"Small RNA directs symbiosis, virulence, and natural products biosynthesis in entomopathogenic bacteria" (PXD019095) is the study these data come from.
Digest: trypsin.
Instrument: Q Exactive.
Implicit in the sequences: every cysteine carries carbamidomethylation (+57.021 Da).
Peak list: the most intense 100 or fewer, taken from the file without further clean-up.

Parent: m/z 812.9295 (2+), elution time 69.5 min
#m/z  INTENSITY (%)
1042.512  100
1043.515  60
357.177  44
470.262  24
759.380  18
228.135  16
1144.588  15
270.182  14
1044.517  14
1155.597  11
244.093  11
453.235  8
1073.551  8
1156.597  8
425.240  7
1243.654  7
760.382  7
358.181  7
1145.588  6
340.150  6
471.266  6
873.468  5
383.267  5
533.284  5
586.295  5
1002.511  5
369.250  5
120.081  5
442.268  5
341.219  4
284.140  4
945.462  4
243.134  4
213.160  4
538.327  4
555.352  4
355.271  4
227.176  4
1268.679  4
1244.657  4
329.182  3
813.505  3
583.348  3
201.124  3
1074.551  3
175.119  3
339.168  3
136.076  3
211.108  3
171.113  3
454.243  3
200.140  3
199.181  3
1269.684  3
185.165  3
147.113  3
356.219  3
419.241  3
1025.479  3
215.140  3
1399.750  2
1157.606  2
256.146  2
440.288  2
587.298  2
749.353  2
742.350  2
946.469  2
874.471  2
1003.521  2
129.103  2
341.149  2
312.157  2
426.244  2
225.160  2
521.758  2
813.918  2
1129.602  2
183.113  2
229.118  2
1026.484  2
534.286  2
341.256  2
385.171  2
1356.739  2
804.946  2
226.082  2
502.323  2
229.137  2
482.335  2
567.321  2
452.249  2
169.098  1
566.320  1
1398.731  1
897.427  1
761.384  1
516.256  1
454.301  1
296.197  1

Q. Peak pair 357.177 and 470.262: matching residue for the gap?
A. The spacing comes out at 113.085. That corresponds to leucine or isoleucine (L/I), residue mass 113.084.

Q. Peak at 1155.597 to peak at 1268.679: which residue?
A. Taking the difference yields 113.082, in agreement with leucine or isoleucine (L/I), residue mass 113.084.

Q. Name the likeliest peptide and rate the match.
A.
1) LNELLPWPENPFR: 99%

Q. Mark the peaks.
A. 175.12 = y1, 419.24 = y3, 533.28 = y4, 759.38 = y6, 945.46 = y7, 1042.51 = y8, 521.76 = y8^2+, 1155.60 = y9, 1268.68 = y10, 228.14 = b2, 357.18 = b3, 470.26 = b4, 583.35 = b5, 516.26 = y4-NH3, 742.35 = y6-NH3, 1025.48 = y8-NH3, 211.11 = b2-NH3, 339.17 = b3-H2O, 340.15 = b3-NH3, 452.25 = b4-H2O, 453.24 = b4-NH3, 566.32 = b5-NH3, 200.14 = a2, 329.18 = a3, 442.27 = a4, 555.35 = a5, 199.18 = int(LL-CO), 215.14 = int(EL-CO), 226.08 = int(NE-H2O), 227.18 = int(LL), 243.13 = int(EL), 244.09 = int(NE), 256.15 = int(PW-CO), 284.14 = int(PW), 341.15 = int(PEN), 356.22 = int(ELL), 120.08 = immonium F, 229.14 = b2 iso1, 358.18 = b3 iso1, 454.24 = b4-NH3 iso1, 471.27 = b4 iso1, 534.29 = y4 iso1, 760.38 = y6 iso1, 761.38 = y6 iso2, 946.47 = y7 iso1, 1026.48 = y8-NH3 iso1, 1043.52 = y8 iso1, 1044.52 = y8 iso2, 1156.60 = y9 iso1, 1157.61 = y9 iso2, 1269.68 = y10 iso1
Another precursor seems to contribute: IGVLVAAEGANEELIK [z=2] - 147.11 = y1, 171.11 = b2, 270.18 = b3, 383.27 = b4, 482.34 = b5, 502.32 = y4, 873.47 = y8, 1002.51 = y9, 1073.55 = y10, 1144.59 = y11, 1243.65 = y12, 1356.74 = y13